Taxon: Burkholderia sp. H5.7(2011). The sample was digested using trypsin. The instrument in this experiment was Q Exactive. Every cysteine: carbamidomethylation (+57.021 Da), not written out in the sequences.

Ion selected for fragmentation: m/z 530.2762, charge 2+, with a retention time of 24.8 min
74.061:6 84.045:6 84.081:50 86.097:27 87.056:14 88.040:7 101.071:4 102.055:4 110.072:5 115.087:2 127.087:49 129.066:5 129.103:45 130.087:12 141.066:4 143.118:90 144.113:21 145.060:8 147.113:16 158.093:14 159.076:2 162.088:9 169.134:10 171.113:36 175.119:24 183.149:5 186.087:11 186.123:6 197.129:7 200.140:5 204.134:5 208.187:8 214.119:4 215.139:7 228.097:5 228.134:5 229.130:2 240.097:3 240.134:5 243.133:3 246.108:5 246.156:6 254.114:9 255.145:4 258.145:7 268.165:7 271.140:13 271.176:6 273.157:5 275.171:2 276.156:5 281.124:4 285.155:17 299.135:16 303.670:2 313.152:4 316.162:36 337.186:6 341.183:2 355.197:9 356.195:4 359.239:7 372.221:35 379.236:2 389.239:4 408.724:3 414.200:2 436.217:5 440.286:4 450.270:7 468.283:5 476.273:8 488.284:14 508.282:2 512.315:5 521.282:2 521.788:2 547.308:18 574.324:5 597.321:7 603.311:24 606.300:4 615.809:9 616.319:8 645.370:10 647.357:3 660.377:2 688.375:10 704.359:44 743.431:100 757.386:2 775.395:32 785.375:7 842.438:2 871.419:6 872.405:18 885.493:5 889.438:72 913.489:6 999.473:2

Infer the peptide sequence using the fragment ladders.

Given a precursor m/z of 530.2762 and a charge of 2+, the neutral mass equals 1058.538 Da.

y ladder as read from the C-terminus, with water plus a proton (19.018) as the base:
y1 175.119: +156.101 = R
y2 246.156: +71.037 = A
y3 359.239: +113.083 = L/I
y4 488.284: +129.045 = E
y5 603.311: +115.027 = D
y6 704.359: +101.048 = T
y7 775.395: +71.036 = A
y8 889.438: +114.043 = N
Going from the last y ion to the whole peptide (MH+): 170.11 = possibly A + V, or G + L/I

b series, reading in from the N-terminus, initial value a proton (1.007):
b2 171.113: +170.106 = possibly A + V, or G + L/I
b3 285.155: +114.042 = N
b4 356.195: +71.040 = A

What the steps support is [gap 170.106]NATDELAR; they leave the rest open. Read L as L or I.

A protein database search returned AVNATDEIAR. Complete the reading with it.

AV accounts for the 170.106 gap (calc. 170.106).
Whole peptide: calculated 1058.536 Da, measured 1058.538.

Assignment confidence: 99%
Peak annotations:
74.061: imm(T)
84.045: imm(E-H2O)
86.097: imm(L/I)
87.056: imm(N)
88.040: imm(D)
102.055: imm(E)
143.118: a2
158.093: y1-NH3
171.113: b2
175.119: y1
229.130: y2-NH3
246.156: y2
285.155: b3
356.195: b4
359.239: y3
436.217: y8-H2O++
488.284: y4
603.311: y5
704.359: y6
757.386: y7-H2O
775.395: y7
872.405: y8-NH3
889.438: y8